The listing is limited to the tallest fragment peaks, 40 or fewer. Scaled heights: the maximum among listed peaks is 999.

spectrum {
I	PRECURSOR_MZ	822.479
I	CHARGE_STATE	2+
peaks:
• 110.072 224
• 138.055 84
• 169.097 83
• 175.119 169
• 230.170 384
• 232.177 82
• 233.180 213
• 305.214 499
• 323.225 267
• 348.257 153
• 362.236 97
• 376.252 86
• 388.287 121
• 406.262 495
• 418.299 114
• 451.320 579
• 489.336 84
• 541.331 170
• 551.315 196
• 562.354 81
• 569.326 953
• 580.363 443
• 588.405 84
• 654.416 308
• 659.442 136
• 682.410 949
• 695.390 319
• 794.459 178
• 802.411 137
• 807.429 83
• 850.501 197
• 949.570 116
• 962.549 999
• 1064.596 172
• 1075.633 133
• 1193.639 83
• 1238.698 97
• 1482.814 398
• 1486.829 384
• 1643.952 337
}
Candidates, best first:
1) [TMTpro]-TYLPAVDEK[TMTpro]: 99%
Elemental formula: C63[13C]14H124N12[15N]4O22; Share of listed intensity explained: 69%; Cleavages seen: 7 of 8; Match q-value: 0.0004; Source protein: Apolipoprotein C-II (APOC2, P02655); Organism: Homo sapiens
Peaks accounted for:
y6	962.549
b2	569.326
b3	682.410
y1	451.320
tag ion	305.214
b1	406.262
y2	580.363
prec	1643.952
y3	695.390
a3	654.416
b5	850.501
b2-H2O	551.315
y4	794.459
b7	1064.596
a2	541.331
y7	1075.633
b6	949.570
y8	1238.698
b8	1193.639
PA internal	169.097
y2-H2O	562.354

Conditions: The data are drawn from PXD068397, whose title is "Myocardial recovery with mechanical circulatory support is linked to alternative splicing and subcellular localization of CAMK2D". Sample species: Homo sapiens. The proteins had been digested by trypsin. Mass spectrometer used: Q Exactive HF-X. Multiply charged fragments may be listed at their singly charged m/z, since the data were charge-deconvoluted.